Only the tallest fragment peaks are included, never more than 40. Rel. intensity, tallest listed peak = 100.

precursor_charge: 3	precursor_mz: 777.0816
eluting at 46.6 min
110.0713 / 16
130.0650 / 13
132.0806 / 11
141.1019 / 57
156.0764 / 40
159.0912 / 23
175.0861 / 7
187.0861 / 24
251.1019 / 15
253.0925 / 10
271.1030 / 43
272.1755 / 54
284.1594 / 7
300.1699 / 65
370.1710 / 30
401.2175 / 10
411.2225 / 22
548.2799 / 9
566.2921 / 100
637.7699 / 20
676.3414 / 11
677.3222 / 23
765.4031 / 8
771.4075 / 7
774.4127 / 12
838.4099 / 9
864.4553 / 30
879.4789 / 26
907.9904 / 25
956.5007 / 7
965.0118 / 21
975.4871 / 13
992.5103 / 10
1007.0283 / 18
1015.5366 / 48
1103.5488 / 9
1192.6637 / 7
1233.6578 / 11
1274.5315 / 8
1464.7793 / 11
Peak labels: 156.08 y1 +H, 271.10 y2 +D, 370.17 y3 +V, 566.29 y5 +PV, 864.46 y8 +GLQ, 992.51 y9 +Q, 1233.66 y11 +LQ, 774.41 y14++ +ADK, 879.48 y16++ +PI, 907.99 y17++ +G, 965.01 y18++ +N, 1015.54 y19++ +T, 300.17 b2 +LW, 401.22 b3 +T, 253.09 y2-H2O, 548.28 y5-H2O, 676.34 y6-H2O, 677.32 y6-NH3, 975.49 y9-NH3, 1103.55 y10-NH3, 956.50 y18-NH3++, 1007.03 y19-NH3++, 272.18 a2, 771.41 prec-NH3+++, 411.22 int(PVVD), 110.07 H immonium, 159.09 W immonium
Putative IDs: {"LWTNGPIADKLQQGLQPVVDH": 0.99}
Calculated mass: 2328.2226 Da
Precursor error: +0.1 ppm
Share of listed intensity explained: 78%
Protein match: Chymotrypsin-C (CTRC, Q99895)
Location: 163-183
Protein's organism: Homo sapiens
Neutral mass: 2328.223 Da
Residues whose order the peaks leave open: L1-W2, P6-I7, A8-K10, L11-Q12, G14-Q16, P17-V18

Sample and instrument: Sample source (organism): Homo sapiens. Fragmentation was carried out by HCD.